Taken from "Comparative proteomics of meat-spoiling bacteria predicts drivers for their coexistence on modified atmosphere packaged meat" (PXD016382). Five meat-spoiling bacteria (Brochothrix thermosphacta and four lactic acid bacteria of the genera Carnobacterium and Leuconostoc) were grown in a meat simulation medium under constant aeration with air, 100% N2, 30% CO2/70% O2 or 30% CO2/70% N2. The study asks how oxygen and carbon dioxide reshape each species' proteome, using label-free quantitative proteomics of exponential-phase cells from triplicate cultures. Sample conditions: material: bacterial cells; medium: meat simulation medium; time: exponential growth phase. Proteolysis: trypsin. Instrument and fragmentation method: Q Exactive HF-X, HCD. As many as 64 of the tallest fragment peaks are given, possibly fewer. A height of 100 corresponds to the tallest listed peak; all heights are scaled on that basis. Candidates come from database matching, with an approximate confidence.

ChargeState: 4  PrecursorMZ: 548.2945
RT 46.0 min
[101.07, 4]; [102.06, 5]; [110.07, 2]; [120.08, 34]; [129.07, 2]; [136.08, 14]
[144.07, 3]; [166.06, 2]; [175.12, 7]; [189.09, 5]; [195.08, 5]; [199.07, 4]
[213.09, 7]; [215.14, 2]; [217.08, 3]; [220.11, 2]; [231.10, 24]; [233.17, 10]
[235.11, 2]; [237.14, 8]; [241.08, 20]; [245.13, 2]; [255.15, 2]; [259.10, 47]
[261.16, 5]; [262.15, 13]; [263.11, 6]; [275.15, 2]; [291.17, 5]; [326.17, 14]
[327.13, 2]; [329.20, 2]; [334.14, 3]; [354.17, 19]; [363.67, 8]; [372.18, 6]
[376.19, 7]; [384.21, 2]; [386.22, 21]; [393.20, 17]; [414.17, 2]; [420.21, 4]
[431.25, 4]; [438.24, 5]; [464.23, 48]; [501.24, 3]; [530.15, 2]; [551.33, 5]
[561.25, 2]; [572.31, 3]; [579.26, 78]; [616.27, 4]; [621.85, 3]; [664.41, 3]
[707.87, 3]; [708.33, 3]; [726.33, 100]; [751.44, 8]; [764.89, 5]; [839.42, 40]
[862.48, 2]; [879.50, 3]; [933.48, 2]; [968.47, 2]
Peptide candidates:
  VHFQNLGHPLVGDNLYGGPR (confidence 0.50)
  VHFQNIGHPLVGDNLYGGPR (confidence 0.50)
The I/L forms fit the peaks equally well.
Neutral mass: 2189.149 Da
Identified fragments, assuming the first:
[101.07, 4] "Imm-Q"; [102.06, 5] "unassigned"; [110.07, 2] "Imm-H"; [120.08, 34] "Imm-F"; [129.07, 2] "unassigned"; [136.08, 14] "Imm-Y"
[144.07, 3] "unassigned"; [166.06, 2] "unassigned"; [175.12, 7] "y1"; [189.09, 5] "unassigned"; [195.08, 5] "unassigned"; [199.07, 4] "unassigned"
[213.09, 7] "unassigned"; [215.14, 2] "unassigned"; [217.08, 3] "unassigned"; [220.11, 2] "unassigned"; [231.10, 24] "unassigned"; [233.17, 10] "unassigned"
[235.11, 2] "unassigned"; [237.14, 8] "b2"; [241.08, 20] "unassigned"; [245.13, 2] "unassigned"; [255.15, 2] "y2-NH3"; [259.10, 47] "unassigned"
[261.16, 5] "unassigned"; [262.15, 13] "unassigned"; [263.11, 6] "unassigned"; [275.15, 2] "y5++"; [291.17, 5] "unassigned"; [326.17, 14] "unassigned"
[327.13, 2] "unassigned"; [329.20, 2] "y3"; [334.14, 3] "unassigned"; [354.17, 19] "unassigned"; [363.67, 8] "unassigned"; [372.18, 6] "unassigned"
[376.19, 7] "unassigned"; [384.21, 2] "b3"; [386.22, 21] "y4"; [393.20, 17] "unassigned"; [414.17, 2] "unassigned"; [420.21, 4] "unassigned"
[431.25, 4] "unassigned"; [438.24, 5] "unassigned"; [464.23, 48] "unassigned"; [501.24, 3] "unassigned"; [530.15, 2] "unassigned"; [551.33, 5] "unassigned"
[561.25, 2] "unassigned"; [572.31, 3] "b10++"; [579.26, 78] "unassigned"; [616.27, 4] "unassigned"; [621.85, 3] "b11++"; [664.41, 3] "unassigned"
[707.87, 3] "b13++"; [708.33, 3] "unassigned"; [726.33, 100] "unassigned"; [751.44, 8] "unassigned"; [764.89, 5] "b14++"; [839.42, 40] "unassigned"
[862.48, 2] "unassigned"; [879.50, 3] "unassigned"; [933.48, 2] "b8"; [968.47, 2] "unassigned"
Further peaks fit a co-eluting peptide: EEIFDAMSR (2+), giving b2 259.10, y2 262.15, b3 372.18, y3 393.20, y4 464.23, y5 579.26, y6 726.33, y7 839.42, y8 968.47